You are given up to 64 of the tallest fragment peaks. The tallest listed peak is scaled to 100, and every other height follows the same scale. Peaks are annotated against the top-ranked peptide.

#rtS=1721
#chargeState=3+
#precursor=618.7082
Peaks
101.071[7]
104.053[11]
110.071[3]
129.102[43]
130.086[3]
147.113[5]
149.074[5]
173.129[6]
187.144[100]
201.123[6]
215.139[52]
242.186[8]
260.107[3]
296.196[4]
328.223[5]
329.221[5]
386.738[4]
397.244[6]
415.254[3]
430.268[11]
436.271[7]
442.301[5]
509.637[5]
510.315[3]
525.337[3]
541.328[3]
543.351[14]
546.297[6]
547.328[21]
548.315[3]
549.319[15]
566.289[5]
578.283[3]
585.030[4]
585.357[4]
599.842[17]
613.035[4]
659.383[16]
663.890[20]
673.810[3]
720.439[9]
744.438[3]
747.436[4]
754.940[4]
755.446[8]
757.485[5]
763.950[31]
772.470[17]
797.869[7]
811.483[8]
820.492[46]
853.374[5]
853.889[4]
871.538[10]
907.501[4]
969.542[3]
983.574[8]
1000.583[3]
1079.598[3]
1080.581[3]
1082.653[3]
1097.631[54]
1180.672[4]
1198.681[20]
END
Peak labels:
ion	m/z
y1-H2O	129.10
y1-NH3	130.09
y1	147.11
int. LS-CO	173.13
a2	187.14
int. LS	201.12
b2	215.14
int. LK	242.19
b3	328.22
int. SLK	329.22
y6^2	386.74
b4-H2O	397.24
b4	415.25
int. SLKT	430.27
y7^2	436.27
int. LSLK	442.30
y13^3	509.64
y4	546.30
y14^3	547.33
y9^2	549.32
y10^2	599.84
prec-NH3^3	613.04
y5	659.38
y11^2	663.89
y12^2	720.44
y13-H2O^2	754.94
y6-NH3	755.45
b7	757.49
y13^2	763.95
y6	772.47
y14-H2O^2	811.48
y14^2	820.49
y7	871.54
b9	983.57
y8	1000.58
b10	1082.65
y9	1097.63
y10-H2O	1180.67
y10	1198.68
ID: TLLSLKTPEVIIRNEK
Assignment confidence: confident, 99%
Modified residues: none
Elemental formula: C83H148N22O25
Theoretical neutral mass: 1853.0986 Da
Precursor error: +2.2 ppm
Intensity explained: 84%
Organism: Akkermansia muciniphila
Neutral mass: 1853.103 Da

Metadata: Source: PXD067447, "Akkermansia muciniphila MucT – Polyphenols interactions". Organism of origin: Akkermansia muciniphila ATCC BAA-835. Experimental condition: strain: MucT (ATCC BAA-835); material: cells; medium: basal medium; treatment: vehicle control; time: 21 h. Digestion was done with trypsin. Acquisition: HCD on Orbitrap Exploris 480.